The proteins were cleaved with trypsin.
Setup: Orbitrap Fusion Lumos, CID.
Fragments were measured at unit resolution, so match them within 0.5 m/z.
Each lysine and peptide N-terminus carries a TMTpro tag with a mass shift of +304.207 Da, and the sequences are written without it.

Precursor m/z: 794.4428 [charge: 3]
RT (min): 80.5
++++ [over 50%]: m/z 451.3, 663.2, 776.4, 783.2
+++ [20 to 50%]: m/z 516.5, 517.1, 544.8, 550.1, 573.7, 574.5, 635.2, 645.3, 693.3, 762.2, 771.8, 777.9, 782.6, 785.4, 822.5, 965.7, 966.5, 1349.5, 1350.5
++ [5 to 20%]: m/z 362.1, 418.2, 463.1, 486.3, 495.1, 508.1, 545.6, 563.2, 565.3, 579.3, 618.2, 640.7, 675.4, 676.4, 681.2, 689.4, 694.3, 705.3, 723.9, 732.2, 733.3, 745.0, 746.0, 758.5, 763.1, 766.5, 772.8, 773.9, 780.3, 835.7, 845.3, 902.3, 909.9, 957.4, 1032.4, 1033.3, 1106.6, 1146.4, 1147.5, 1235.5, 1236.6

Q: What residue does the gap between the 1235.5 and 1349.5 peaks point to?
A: The gap amounts to 114.0; the matching residue is asparagine (N) at residue mass 114.0.

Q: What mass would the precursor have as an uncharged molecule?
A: Applying (m/z − 1.00728) × 3 yields 2380.307 Da.

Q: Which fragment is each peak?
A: 451.3 is y1 +K, 579.3 is y2 +Q, 693.3 is y3 +N, 822.5 is y4 +E, 1032.4 is y6 +PL, 1146.4 is y7 +N, 573.7 is y7^2, 418.2 is b1 +I, 732.2 is b4 +VSQ, 1106.6 is b8, 1235.5 is b9 +E, 618.2 is b9^2, 1349.5 is b10 +N, 723.9 is b11^2 +P, 780.3 is b12^2 +L, 966.5 is b15^2 +ENQ, 544.8 is b8-H2O^2, 902.3 is b14^2 or b6-H2O, 694.3 is y3+i, 733.3 is b4+i, 1033.3 is y6+i, 1147.5 is y7+i, 1236.6 is b9+i

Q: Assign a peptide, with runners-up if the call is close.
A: IVSQTSSVENPLENQK
Conf.: 99%

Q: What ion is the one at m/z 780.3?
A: For m/z 780.3, the assignment is b12^2: the first 12 residues (IVSQTSSVENPL), charge 2+.

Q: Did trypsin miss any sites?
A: There are none.